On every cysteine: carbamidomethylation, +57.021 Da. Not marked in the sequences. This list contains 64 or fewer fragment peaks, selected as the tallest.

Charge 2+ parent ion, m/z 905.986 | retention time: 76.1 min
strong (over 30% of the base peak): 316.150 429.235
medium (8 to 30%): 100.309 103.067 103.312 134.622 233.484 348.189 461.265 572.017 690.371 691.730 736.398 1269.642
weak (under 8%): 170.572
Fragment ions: 348.189 -> y3, 461.265 -> y4, 736.398 -> y6, 1269.642 -> y11, 316.150 -> b3, 429.235 -> b4
Candidate peptides:
  SDLLILDFGTFQLNSK (90%)
Modified residues: none; Calculated mass: 1809.9513 Da; Explained intensity: 69%; Backbone bonds with an ion: 6 of 15; Precursor neutral mass: 1809.957 Da; Stretches of unproven order: S1-L3, L6-T10, F11-Q12, N14-K16

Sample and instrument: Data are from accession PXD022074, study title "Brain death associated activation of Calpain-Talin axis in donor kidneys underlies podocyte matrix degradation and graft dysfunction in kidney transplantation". The material is from Homo sapiens. Conditions of this sample: run type: fraction series; material: kidney cortex biopsy, pooled; fraction: gel slice 03. The protein sample was treated with trypsin for digestion. The instrument used was Q Exactive HF.